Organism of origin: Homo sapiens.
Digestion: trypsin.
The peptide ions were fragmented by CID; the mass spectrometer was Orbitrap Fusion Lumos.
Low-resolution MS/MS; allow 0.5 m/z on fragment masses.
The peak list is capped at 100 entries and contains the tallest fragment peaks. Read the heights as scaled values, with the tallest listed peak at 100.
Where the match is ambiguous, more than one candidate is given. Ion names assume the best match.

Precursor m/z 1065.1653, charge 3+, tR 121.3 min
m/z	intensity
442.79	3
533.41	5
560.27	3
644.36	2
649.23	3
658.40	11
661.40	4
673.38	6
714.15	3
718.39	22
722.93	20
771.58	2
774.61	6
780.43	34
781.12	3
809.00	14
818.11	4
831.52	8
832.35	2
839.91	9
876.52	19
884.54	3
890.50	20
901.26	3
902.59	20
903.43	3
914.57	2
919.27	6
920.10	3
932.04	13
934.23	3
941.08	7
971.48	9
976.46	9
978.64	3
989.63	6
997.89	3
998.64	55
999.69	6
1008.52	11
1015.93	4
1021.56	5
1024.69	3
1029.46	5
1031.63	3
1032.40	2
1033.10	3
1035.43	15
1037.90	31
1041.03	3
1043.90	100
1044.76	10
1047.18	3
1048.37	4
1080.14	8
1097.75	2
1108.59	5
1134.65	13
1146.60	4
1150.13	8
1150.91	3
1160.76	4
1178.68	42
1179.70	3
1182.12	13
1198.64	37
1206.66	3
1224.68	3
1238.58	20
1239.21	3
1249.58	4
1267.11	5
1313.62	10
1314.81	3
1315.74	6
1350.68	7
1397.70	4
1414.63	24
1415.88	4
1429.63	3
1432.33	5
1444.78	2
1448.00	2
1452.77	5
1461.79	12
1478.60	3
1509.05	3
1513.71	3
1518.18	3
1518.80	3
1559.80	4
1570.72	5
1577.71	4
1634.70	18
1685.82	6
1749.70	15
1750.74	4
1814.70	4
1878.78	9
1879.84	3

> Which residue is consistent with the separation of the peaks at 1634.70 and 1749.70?
The interval measures 115.00 and matches aspartate (D), residue mass 115.03.

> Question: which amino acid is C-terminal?
The residue is arginine (R).

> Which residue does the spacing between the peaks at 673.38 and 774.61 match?
Peak-to-peak difference 101.23; matches threonine (T), residue mass 101.05.

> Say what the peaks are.
560.27: b_3; 658.40: b_9^2; 661.40: y_5; 673.38: b_4; 718.39: y_6; 722.93: b_10^2; 774.61: b_5; 780.43: b_11^2; 809.00: b_12^2 or y_14-H2O^2; 818.11: y_14^2; 831.52: y_7; 832.35: y_7 M+1; 884.54: b_6-H2O; 890.50: b_13^2; 902.59: b_6; 903.43: b_6 M+1; 932.04: b_14-H2O^2; 941.08: b_14^2; 998.64: b_15^2; 1008.52: y_17^2; 1035.43: y_9; 1080.14: b_16^2; 1108.59: b_17^2; 1146.60: y_19^2; 1160.76: b_8-H2O; 1178.68: b_8; 1179.70: b_8 M+1; 1182.12: b_18^2; 1198.64: y_10; 1238.58: b_19^2; 1267.11: b_20^2; 1313.62: y_11; 1314.81: y_11 M+1; 1315.74: b_9; 1414.63: y_12; 1432.33: y_24^2; 1444.78: b_10; 1461.79: b_23^2; 1559.80: b_11; 1577.71: y_13; 1634.70: y_14; 1749.70: y_15; 1750.74: y_15 M+1; 1878.78: y_16; 1879.84: y_16 M+1

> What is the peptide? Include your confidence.
(tmt)-TTQLTQYLHEDGYTDYGM(ox)IGC(cam)TQPR
Est. probability: 99%